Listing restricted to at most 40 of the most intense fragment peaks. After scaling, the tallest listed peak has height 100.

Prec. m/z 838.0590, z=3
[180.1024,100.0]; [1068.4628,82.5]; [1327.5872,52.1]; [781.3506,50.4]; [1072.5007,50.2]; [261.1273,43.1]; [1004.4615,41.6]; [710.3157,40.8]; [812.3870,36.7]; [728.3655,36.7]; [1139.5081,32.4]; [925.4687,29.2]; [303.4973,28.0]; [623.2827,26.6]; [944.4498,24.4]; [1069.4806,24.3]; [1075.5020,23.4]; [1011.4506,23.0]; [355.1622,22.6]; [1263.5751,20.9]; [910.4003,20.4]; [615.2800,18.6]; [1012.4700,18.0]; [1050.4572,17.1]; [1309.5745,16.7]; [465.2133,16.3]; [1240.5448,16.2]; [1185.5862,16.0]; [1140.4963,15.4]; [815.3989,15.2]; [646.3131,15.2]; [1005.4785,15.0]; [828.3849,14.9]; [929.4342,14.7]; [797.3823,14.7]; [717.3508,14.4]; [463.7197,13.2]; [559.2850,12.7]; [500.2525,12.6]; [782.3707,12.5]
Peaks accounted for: y4 465.2133; y6 +GT 623.2827; y7 +S 710.3157; y8 +A 781.3506; y9 +E 910.4003; y10 +T 1011.4506; y11 +G 1068.4628; y12 +A 1139.5081; y13 +T 1240.5448; y14 +S 1327.5872; b2 +IM(ox) 261.1273; b5 +PAA 500.2525; b6 +D 615.2800; b7 +L 728.3655; b8 +S 815.3989; b9 +E 944.4498; b10 +Q 1072.5007; b11 +I 1185.5862; y6-CH4SO 559.2850; y7-CH4SO 646.3131; y8-CH4SO 717.3508; y11-CH4SO 1004.4615; y11-H2O 1050.4572; y12-CH4SO 1075.5020; y14-H2O 1309.5745; y22-NH3^2 1069.4806; b8-H2O 797.3823; int. PAAD 355.1622
Putative peptide: IM(ox)PAADLSEQISTAGTEASGTGNM(ox)K (high, 99%)
PTMs: oxidation on M2 and oxidation on M24
Precursor error: +3.3 ppm
Bond coverage: 17 of 24
Protein: Glycogen phosphorylase (Glyp, Q9XTL9)
Protein's organism: Drosophila melanogaster
Precursor neutral mass: 2511.155 Da

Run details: Sample from Drosophila melanogaster. The sample: material: cultured cells; medium: Schneider's Drosophila medium; time: 48 h. Protein cleavage by trypsin. For these measurements the instrument was Q Exactive HF and fragmentation was done by HCD.